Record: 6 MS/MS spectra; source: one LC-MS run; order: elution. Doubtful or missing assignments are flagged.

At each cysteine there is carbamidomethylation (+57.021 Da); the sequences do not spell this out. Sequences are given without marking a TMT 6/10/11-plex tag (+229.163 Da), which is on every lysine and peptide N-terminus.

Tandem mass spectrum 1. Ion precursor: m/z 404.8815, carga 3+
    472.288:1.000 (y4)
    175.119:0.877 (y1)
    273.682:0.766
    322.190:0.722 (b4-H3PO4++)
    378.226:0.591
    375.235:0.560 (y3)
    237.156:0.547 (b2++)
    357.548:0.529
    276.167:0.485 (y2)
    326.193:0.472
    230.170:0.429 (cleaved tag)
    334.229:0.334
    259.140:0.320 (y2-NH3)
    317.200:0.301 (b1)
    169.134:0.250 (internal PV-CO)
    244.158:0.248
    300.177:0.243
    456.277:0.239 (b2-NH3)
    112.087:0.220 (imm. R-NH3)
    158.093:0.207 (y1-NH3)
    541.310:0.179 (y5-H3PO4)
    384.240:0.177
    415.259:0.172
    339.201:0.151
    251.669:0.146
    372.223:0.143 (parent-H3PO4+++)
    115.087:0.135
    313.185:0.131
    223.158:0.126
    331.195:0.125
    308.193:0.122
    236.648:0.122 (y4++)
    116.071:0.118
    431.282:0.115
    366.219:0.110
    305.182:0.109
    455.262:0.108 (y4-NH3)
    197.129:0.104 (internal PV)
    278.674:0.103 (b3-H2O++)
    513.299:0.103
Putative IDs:
#1 SRTS[Phospho]PVTR: 0.85
#2 SRT[Phospho]SPVTR: 0.10
The peaks do not settle the modification site.
Matched intensity: 58%

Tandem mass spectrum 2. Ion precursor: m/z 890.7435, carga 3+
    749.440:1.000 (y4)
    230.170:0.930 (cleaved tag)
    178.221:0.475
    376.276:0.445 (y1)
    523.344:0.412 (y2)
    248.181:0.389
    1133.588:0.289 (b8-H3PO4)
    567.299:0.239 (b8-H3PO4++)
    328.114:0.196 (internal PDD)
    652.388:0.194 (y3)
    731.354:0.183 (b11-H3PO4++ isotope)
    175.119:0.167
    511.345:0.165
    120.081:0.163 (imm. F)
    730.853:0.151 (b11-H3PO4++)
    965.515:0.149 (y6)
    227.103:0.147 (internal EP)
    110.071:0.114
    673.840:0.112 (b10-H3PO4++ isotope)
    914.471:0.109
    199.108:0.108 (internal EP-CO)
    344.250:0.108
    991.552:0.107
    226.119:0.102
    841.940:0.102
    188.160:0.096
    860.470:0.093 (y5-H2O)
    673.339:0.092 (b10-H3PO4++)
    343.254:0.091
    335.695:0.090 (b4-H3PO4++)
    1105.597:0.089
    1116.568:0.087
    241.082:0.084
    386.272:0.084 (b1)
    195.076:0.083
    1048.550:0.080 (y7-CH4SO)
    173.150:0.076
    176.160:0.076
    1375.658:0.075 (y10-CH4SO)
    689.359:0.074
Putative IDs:
#1 RSQS[Phospho]TTFNPDDM[Oxidation]SEPEFK: 0.55
#2 RS[Phospho]QSTTFNPDDM[Oxidation]SEPEFK: 0.35
The peaks do not settle the modification site.

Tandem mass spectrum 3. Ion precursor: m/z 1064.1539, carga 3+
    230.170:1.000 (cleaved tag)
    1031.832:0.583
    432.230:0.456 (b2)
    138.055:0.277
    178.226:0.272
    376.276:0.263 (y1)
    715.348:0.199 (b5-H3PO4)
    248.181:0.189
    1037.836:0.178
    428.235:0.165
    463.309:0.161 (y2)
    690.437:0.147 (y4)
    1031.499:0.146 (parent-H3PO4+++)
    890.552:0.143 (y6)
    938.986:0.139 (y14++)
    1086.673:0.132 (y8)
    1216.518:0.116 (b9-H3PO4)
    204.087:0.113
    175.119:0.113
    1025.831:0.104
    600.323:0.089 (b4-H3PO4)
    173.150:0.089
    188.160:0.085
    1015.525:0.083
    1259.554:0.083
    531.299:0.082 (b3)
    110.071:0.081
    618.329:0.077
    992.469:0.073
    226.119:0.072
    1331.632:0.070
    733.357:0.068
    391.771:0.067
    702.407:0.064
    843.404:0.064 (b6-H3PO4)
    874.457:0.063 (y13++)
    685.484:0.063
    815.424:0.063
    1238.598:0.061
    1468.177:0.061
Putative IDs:
#1 SDVS[Phospho]DQEEDEESERCPVSINLSK: 0.85
#2 SDVSDQEEDEES[Phospho]ERCPVSINLSK: 0.10
The peaks do not settle the modification site.
Matched intensity: 50%

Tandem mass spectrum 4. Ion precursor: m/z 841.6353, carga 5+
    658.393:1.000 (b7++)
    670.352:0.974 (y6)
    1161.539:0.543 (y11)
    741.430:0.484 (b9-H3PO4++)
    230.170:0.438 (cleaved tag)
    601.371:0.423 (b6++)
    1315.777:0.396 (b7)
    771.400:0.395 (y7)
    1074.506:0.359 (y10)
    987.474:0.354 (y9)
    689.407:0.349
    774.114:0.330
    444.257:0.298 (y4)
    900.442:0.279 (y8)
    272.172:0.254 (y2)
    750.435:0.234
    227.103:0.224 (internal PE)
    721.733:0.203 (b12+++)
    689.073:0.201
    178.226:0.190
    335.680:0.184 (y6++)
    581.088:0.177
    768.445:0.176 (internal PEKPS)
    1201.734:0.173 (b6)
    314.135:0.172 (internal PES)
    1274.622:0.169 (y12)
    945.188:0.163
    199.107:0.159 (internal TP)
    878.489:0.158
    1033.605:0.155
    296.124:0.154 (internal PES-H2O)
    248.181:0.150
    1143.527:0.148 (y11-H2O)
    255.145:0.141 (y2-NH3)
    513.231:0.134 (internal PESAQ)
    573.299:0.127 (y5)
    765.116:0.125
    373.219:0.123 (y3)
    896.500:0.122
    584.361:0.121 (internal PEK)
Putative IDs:
#1 LKVSWENPS[Phospho]PEKPSAPESAQLSSSETPEATPR: 0.55
#2 LKVSWENPSPEKPSAPES[Phospho]AQLSSSETPEATPR: 0.15
#3 LKVSWENPSPEKPS[Phospho]APESAQLSSSETPEATPR: 0.15
The peaks do not settle the modification site.

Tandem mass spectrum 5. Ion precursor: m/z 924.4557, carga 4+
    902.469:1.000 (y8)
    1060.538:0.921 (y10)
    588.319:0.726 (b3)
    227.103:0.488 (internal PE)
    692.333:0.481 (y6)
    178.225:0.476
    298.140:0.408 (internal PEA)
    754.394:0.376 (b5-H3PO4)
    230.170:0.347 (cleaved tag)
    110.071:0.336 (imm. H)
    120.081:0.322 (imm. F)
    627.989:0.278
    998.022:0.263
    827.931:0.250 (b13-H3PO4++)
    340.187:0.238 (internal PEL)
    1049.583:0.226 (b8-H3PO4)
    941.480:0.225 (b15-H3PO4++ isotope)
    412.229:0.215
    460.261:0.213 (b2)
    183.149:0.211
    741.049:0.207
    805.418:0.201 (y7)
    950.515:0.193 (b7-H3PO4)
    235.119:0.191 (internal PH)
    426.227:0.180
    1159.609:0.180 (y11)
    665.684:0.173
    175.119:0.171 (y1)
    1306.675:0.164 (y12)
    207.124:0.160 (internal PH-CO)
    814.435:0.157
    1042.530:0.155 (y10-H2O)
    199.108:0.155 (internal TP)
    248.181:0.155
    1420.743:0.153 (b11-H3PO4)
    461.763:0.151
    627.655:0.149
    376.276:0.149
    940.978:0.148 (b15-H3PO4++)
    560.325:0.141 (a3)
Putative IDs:
#1 TEQPS[Phospho]PVVHSFPHPELPEAFVGTPISNTSQR: 0.99
Matched intensity: 76%

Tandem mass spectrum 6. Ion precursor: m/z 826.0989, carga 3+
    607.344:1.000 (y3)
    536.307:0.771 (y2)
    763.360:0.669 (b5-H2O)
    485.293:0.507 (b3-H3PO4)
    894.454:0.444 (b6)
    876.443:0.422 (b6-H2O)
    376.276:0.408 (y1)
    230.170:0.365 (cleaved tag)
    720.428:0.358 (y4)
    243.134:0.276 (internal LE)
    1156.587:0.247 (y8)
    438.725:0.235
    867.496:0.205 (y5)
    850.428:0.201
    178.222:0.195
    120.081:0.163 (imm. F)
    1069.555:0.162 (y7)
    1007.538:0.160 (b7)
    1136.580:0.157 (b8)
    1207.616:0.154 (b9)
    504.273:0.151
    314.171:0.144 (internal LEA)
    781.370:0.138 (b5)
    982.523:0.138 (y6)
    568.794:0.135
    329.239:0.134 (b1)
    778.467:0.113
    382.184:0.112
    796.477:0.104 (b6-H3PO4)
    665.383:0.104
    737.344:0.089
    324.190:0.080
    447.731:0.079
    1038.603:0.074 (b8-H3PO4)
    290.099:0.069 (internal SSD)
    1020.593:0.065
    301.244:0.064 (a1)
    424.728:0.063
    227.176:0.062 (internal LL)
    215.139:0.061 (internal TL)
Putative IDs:
#1 VSS[Phospho]PTLLEALSSDFLACK: 0.85
#2 VS[Phospho]SPTLLEALSSDFLACK: 0.15
The peaks do not settle the modification site.
Matched intensity: 82%

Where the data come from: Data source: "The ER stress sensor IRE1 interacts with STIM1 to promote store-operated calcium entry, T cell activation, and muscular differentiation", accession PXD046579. Source organism: Mus musculus. The sample: strain: mouse embryonic fibroblasts; material: cells; medium: 25 mM glucose medium; extract: Fe-NTA phosphopeptide enrichment; mixed genotypes: IRE1 knockout and IRE1 knockout with IRE1-HA re-expression. The digestion used trypsin. Tandem mass spectra were obtained on Orbitrap Fusion Lumos by means of HCD fragmentation.